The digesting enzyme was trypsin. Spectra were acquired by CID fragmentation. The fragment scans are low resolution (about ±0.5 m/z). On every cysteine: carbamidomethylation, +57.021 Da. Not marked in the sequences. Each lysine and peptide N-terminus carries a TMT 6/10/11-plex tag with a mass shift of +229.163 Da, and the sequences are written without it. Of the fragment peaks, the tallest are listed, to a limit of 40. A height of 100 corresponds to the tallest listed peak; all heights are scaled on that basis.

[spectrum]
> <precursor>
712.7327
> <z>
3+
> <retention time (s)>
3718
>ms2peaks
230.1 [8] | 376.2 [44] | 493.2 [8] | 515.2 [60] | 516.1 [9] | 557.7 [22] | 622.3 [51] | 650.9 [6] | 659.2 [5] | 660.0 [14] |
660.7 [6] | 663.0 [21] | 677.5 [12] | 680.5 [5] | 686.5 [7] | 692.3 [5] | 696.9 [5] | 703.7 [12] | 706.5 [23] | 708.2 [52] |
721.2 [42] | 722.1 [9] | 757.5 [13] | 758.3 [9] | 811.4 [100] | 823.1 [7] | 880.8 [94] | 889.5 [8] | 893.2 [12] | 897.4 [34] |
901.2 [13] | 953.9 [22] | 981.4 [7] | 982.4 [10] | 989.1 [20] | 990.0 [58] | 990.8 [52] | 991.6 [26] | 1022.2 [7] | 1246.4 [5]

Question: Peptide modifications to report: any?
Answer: No reportable modification.

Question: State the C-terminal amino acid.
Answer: Lysine, K.

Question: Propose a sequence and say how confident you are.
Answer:
#1 LGDLKEEGDVMDK (99%)

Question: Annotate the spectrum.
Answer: 376.2 = y1; 721.2 = y4; 893.2 = y6; 1022.2 = y7; 811.4 = y10 2+; 897.4 = y12 2+; 515.2 = b3; 493.2 = b5 2+; 557.7 = b6 2+; 650.9 = b8 2+; 708.2 = b9 2+; 758.3 = b10 2+; 880.8 = b12 2+; 622.3 = y3 or b7 2+; 516.1 = b3 isotope; 722.1 = y4 isotope

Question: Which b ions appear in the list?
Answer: b3, b5, b6, b8, b9, b10 and b12.

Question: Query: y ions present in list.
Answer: y1, y4, y6, y7, y10 and y12.

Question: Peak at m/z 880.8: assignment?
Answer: m/z 880.8 is b12 2+: the first 12 residues (LGDLKEEGDVMD), charge 2+.

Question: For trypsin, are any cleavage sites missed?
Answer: 1 altogether: after K5.